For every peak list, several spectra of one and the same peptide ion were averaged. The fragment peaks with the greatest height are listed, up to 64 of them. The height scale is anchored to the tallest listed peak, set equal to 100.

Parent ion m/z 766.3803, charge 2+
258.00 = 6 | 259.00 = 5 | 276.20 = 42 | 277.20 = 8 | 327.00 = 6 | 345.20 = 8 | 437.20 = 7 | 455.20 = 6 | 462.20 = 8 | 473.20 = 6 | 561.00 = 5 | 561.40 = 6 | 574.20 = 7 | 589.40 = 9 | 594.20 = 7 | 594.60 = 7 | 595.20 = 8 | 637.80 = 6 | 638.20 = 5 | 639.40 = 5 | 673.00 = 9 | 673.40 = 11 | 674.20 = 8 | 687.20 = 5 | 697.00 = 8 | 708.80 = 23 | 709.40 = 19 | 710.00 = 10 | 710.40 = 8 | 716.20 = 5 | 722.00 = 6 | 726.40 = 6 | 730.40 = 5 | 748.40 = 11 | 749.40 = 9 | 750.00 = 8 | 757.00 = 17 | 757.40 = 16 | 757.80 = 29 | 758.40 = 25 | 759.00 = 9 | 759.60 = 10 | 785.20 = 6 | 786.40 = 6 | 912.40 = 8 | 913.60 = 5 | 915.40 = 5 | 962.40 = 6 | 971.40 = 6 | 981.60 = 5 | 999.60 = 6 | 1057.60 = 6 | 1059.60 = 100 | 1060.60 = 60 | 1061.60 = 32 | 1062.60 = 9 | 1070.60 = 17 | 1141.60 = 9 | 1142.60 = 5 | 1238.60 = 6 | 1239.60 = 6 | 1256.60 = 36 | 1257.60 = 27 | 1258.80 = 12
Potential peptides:
1. DAASKPC[Carbamidomethyl]QIVADTR, probability 0.99
Monoisotopic mass: 1530.7460 Da; Intensity explained: 49%; From protein: Elongation factor 2b (eef2b, Q6P3J5); Organism: Danio rerio; Stretches of unproven order: A3-S4, P6-C7, Q8-I9, T13-R14
What each peak is:
ion	m/z
y2	276.20
b4	345.20
b5-H2O	455.20
y4	462.20
b5	473.20
y5	561.40
y12^2	673.40
y13^2	708.80
b7	730.40
parent-H2O^2	757.40
b9	971.40
y9	1059.60
y9 13C	1060.60
b10	1070.60
b11	1141.60
b11 13C	1142.60
b12-H2O	1238.60
b12	1256.60
b12 13C	1257.60

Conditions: Sample species: Danio rerio. Fragmentation method: CID. MS2 resolution: low (0.5 m/z tolerance).